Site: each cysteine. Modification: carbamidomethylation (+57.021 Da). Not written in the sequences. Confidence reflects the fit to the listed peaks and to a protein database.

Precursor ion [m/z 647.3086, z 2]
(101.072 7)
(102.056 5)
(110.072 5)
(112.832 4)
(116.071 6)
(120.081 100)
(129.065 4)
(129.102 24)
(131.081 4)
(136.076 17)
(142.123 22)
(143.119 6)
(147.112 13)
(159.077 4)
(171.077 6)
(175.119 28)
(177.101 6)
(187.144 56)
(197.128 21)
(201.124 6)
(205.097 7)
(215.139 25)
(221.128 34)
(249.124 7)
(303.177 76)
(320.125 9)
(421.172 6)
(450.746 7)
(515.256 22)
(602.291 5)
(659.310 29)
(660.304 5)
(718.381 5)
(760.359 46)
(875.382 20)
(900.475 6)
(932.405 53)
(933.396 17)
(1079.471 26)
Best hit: ITFGDTGSPDQR - very strong
Modifications: none | Theoretical neutral mass: 1292.5997 Da | Matched intensity: 79% | Bond coverage: 9 of 11 | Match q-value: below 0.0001 | Precursor neutral mass: 1292.603 Da | Stretches of unproven order: I1-T2, P9-D10
Fragment ions:
y1 175.119
y2 303.177
y4 515.256
y5 602.291
y6 659.310
y7 760.359
y8 875.382
y9 932.405
y10 1079.471
b2 215.139
b2-H2O 197.128
a2 187.144
int(TG-CO) 131.081
int(TG) 159.077
int(FG-CO) 177.101
int(FG) 205.097
int(TF-CO) 221.128
int(TF) 249.124
int(FGD) 320.125
int(TFGD) 421.172
immonium Q 101.072
immonium F 120.081

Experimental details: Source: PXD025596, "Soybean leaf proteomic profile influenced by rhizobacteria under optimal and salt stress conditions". Taxonomy: Glycine max. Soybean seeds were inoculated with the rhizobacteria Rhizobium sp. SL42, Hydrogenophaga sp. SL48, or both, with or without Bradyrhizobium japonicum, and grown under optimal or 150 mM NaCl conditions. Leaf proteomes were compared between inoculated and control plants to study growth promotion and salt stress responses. Sample details: material: leaf; setting: growth chamber, vermiculite; time: 28 days after planting. Proteolysis was carried out with trypsin. Data were collected on Q Exactive HF.